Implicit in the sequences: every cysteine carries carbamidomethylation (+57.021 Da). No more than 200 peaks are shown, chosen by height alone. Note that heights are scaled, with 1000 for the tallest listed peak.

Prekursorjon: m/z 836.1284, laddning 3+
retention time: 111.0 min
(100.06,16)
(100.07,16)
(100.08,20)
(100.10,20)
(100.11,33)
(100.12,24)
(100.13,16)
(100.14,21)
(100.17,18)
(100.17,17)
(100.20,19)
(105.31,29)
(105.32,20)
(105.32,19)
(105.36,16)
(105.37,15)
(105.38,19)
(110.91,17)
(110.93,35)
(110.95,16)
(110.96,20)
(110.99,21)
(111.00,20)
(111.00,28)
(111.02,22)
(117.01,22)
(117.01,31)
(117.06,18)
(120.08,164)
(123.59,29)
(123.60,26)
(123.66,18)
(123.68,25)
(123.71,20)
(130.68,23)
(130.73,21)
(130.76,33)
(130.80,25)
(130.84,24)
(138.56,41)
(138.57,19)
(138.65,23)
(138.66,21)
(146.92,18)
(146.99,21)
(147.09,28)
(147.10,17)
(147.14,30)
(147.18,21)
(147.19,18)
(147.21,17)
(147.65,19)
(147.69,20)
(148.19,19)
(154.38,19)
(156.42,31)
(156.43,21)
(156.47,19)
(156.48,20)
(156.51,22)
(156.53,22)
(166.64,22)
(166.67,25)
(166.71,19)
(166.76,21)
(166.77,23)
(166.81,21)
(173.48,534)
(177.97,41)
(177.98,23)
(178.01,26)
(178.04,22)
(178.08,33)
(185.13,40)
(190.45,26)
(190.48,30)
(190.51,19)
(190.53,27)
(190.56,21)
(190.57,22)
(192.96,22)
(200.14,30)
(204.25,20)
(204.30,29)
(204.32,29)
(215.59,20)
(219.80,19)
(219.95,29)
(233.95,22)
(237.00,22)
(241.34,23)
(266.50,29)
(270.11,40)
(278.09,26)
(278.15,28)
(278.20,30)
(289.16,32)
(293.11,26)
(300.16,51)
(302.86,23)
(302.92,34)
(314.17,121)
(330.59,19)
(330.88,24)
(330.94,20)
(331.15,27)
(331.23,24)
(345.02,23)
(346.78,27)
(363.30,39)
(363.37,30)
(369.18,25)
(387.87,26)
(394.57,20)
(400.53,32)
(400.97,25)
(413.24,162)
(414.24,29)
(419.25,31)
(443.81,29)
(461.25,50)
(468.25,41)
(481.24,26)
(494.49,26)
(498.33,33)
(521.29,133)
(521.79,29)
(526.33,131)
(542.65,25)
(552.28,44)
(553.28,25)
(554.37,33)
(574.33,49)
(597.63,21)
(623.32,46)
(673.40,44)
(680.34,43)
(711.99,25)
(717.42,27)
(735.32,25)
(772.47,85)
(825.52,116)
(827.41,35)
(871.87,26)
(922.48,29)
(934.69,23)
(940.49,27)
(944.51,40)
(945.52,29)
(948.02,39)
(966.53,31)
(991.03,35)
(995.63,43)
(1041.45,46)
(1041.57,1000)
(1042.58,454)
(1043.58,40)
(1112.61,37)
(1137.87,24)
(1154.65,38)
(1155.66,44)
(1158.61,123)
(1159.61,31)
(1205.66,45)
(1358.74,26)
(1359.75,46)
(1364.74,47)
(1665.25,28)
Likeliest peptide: IAEVLPGSPAAAAGFLPGDVVLTAGGR - 99%
Precursor mass error: +1.7 ppm; Intensity explained: 42%; Bond coverage: 14 of 26; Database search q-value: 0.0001; Source protein: PDZ domain protein (DVU_3254, Q726B1); Location: 383-409; Organism: Nitratidesulfovibrio vulgaris; Neutral mass: 2505.363 Da
Fragment matches:
| m/z | ion |
|---|---|
| 120.08 | F immonium |
| 185.13 | b2 |
| 270.11 | int PGD |
| 289.16 | y3 |
| 300.16 | int AEV |
| 314.17 | b3 |
| 369.18 | int PGDV |
| 413.24 | b4 |
| 414.24 | b4 iso1 |
| 461.25 | y5 |
| 468.25 | int PGDVV |
| 481.24 | int PGSPAA |
| 498.33 | a5 |
| 521.29 | y11 2+ |
| 521.79 | y11 2+ iso1 |
| 526.33 | b5 |
| 574.33 | y6 |
| 673.40 | y7 |
| 772.47 | y8 |
| 944.51 | y10 |
| 945.52 | y10 iso1 |
| 991.03 | y22 2+ |
| 1041.57 | y11 |
| 1042.58 | y11 iso1 |
| 1043.58 | y11 iso2 |
| 1154.65 | y12 |
| 1155.66 | y12 iso1 |
| 1205.66 | b14 |
| 1358.74 | y14 |

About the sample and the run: Sample source (organism): Nitratidesulfovibrio vulgaris str. Hildenborough. The study examines how the sulfonamide antibiotic sulfamethoxazole (SMX) affects the physiology and proteome of the sulfate-reducing bacterium Nitratidesulfovibrio vulgaris Hildenborough, which transforms SMX anaerobically. Triplicate cultures grown on hydrogen plus acetate with sulfate, with or without 100 µM SMX, and SMX cultures grown with lactate and sulfate were harvested in stationary phase for label-free shotgun proteomics. Recorded for this sample: strain: Hildenborough DSM 644; material: whole cell pellet; treatment: no sulfamethoxazole; dose: 0 µM; medium: hydrogen, acetate, sulfate; time: day 31, late stationary phase; extract: tryptic digest of crude extract. Enzyme used for proteolysis: trypsin. Setup: Orbitrap Fusion, HCD.